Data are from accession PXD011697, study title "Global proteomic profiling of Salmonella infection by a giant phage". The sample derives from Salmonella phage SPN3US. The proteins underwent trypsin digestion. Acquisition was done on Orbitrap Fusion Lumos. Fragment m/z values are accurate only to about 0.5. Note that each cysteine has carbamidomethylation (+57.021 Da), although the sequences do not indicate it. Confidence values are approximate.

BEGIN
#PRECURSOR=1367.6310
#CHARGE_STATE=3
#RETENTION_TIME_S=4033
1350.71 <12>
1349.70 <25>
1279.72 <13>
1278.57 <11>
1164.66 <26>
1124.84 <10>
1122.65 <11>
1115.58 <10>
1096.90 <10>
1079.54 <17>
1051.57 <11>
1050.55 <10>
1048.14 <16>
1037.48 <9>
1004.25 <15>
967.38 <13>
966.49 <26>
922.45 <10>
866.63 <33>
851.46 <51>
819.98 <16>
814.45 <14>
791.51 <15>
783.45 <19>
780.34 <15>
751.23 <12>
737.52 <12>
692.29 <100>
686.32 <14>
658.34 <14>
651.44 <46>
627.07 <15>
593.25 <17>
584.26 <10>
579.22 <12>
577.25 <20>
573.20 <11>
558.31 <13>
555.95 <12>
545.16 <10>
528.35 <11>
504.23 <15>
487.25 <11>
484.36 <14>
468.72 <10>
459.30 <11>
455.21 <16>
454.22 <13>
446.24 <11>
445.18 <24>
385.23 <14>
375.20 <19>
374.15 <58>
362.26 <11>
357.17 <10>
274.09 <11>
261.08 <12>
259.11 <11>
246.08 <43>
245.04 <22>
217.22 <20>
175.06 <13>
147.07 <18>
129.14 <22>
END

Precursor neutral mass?
With 1.00728 as the proton mass, (m/z − 1.00728) × 3 = 4099.871 Da.

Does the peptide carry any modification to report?
Negative.

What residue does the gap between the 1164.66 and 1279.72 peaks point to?
A gap of 115.06 fits aspartate (D), residue mass 115.03.

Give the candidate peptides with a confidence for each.
LMEIAQQQHAQQQAGSADASANNAKDDDVVDAEFEEVK
Posterior probability: 0.99

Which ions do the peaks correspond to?
129.14 = y1-H2O | 147.07 = y1 | 217.22 = a2 | 245.04 = b2 | 246.08 = y2 | 357.17 = y3-H2O or b3-NH3 | 374.15 = b3 | 487.25 = b4 | 504.23 = y4 | 558.31 = b5 | 651.44 = y5 | 658.34 = a6 | 686.32 = b6 | 780.34 = y6 | 814.45 = b7 | 851.46 = y7 | 866.63 = b16-H2O²⁺ | 966.49 = y8 | 967.38 = y8+i | 1079.54 = b9 | 1164.66 = y10 | 1278.57 = b11 | 1279.72 = y11

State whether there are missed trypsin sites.
Yes, 1: after K25.

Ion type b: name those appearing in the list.
b2, b3, b4, b5, b6, b7, b9 and b11.

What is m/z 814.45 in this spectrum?
The peak at m/z 814.45 is the ion b7, which here means the first 7 residues (LMEIAQQ), charge 1+.

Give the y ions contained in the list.
y1, y2, y4, y5, y6, y7, y8, y10 and y11.